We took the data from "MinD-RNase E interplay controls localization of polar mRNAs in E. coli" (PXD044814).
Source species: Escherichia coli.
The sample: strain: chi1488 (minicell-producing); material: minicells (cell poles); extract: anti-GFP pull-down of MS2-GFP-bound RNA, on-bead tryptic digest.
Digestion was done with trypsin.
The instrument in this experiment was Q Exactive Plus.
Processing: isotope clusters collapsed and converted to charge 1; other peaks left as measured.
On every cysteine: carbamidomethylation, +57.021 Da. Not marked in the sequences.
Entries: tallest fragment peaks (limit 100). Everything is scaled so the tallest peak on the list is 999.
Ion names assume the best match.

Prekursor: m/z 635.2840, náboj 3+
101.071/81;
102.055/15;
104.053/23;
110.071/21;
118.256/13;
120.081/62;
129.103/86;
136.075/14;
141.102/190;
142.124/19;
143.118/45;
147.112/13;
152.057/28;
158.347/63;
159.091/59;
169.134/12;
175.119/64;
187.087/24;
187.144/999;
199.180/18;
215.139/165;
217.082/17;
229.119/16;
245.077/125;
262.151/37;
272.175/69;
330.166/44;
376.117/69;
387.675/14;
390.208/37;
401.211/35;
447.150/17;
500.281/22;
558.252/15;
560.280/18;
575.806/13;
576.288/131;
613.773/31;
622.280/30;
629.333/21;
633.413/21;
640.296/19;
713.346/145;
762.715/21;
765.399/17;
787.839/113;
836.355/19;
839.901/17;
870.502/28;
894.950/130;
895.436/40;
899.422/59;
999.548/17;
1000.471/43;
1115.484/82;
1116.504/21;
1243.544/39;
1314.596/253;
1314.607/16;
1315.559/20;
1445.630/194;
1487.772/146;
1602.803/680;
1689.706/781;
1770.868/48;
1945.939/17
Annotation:
| m/z | ion |
|---|---|
| 175.12 | y1+ +R |
| 262.15 | y2+ +S |
| 390.21 | y3+ +Q |
| 576.29 | y4+ +W |
| 713.35 | y5+ +H |
| 899.42 | y6+ +W |
| 1000.47 | y7+ +T |
| 1115.48 | y8+ +D |
| 558.25 | y8++ |
| 1243.54 | y9+ +Q |
| 622.28 | y9++ |
| 1314.60 | y10+ +A |
| 1445.63 | y11+ +M |
| 787.84 | y12++ +E |
| 1689.71 | y13+ +D |
| 215.14 | b2+ +TL |
| 330.17 | b3+ +D |
| 613.77 | y9-NH3++ |
| 836.36 | y13-H2O++ |
| 187.14 | a2+ |
| 217.08 | int(DT) |
| 229.12 | int(LD) |
| 245.08 | int(DE) |
| 376.12 | int(DEM) |
| 447.15 | int(DEMA) |
| 101.07 | imm(Q) |
| 102.06 | imm(E) |
| 104.05 | imm(M) |
| 110.07 | imm(H) |
| 159.09 | imm(W) |
Sequences that fit:
#1 TLDEMAQDTWHWQSR - 0.99
Cleavages seen: 13 of 14
From protein: UDP-glucose 4-epimerase (galE, P09147)
Protein positions: 317-331
Species: Escherichia coli
Precursor neutral mass: 1902.830 Da